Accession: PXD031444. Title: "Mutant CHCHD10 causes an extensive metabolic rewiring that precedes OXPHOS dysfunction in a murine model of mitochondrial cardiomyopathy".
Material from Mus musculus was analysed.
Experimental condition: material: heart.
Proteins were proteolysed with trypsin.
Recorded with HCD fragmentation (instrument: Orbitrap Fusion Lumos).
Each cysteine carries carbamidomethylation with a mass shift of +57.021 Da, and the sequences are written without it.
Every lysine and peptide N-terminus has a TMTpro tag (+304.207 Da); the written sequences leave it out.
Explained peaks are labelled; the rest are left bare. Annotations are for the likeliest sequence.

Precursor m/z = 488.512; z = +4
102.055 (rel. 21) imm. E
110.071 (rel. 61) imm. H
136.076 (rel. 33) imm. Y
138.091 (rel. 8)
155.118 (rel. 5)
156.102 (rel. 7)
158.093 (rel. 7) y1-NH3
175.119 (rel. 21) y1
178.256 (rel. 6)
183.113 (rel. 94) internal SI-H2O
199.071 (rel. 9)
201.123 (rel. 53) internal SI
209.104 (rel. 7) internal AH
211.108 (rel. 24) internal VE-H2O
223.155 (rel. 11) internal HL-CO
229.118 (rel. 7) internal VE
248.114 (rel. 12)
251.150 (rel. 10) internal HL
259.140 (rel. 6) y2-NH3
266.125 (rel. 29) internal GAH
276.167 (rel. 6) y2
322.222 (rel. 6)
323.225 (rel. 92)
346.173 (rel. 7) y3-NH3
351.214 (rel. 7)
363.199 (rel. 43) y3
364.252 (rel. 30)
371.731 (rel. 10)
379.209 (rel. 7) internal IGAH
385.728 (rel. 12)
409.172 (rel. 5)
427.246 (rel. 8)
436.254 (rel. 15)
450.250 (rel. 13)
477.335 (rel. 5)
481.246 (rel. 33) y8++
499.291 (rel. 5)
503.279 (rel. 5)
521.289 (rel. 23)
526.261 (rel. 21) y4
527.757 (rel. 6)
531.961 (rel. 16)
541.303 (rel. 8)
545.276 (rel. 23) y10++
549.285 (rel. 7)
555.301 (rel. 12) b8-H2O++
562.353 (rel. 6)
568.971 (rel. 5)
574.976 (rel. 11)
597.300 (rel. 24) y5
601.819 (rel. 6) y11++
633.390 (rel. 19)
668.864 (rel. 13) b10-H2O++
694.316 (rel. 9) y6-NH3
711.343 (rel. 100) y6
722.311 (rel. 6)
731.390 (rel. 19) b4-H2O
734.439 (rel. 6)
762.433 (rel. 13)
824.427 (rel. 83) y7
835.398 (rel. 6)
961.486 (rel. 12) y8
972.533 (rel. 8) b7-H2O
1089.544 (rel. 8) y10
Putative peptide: EVESIGAHLNAYSTR
Confidence: 0.99
Also possible: none
Chemical formula: C78[13C]7H136N22[15N]2O28 | Calculated mass: 1950.0131 Da | Intensity explained: 67% | Observed mass: 1950.019 Da | Residues the ladder does not order: E1-S4, G6-A7